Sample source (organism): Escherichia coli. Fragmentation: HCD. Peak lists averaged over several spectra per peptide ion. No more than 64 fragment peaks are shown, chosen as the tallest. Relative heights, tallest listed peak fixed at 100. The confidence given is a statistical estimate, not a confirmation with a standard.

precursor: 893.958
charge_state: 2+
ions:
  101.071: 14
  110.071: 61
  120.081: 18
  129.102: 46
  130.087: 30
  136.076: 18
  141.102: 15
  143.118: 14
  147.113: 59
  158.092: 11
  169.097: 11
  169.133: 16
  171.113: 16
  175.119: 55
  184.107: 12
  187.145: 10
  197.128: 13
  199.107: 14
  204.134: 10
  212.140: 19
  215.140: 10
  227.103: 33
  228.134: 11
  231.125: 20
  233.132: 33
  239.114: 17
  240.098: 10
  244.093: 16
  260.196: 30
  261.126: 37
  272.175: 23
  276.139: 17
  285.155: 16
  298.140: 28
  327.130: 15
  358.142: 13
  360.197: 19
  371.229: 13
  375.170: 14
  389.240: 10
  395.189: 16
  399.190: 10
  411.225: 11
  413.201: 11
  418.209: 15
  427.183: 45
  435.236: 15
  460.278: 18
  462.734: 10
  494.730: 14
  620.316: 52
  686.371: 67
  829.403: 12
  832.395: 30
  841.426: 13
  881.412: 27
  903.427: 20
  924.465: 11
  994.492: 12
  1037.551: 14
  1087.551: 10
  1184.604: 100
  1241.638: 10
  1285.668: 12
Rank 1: M[Oxidation]KHTVEVM[Oxidation]IPEAEIK
Chance of being right: 99%
Close rivals: n/a
PTMs: oxidation on M1 and oxidation on M8; Theoretical neutral mass: 1785.9005 Da; Backbone bonds with an ion: 9 of 14; From protein: Hypoxanthine phosphoribosyltransferase (hpt, P0A9M2); Order taken from the database: M1-K2, T4-V7, P10-E11
Fragment annotation: 110.07 -> imm H | 129.10 -> y1-H2O | 130.09 -> y1-NH3 | 147.11 -> y1 | 212.14 -> b2-CH4SO | 260.20 -> y2 | 276.14 -> b2 | 298.14 -> PEA internal | 360.20 -> VM[Oxidation]I internal | 371.23 -> y3-H2O | 389.24 -> y3 | 395.19 -> b3-H2O | 411.23 -> IPEA internal | 413.20 -> b3 | 427.18 -> PEAE internal | 460.28 -> y4 | 494.73 -> b8(2+) | 686.37 -> y6 | 841.43 -> b7 | 924.47 -> b8-CH4SO | 1037.55 -> b9-CH4SO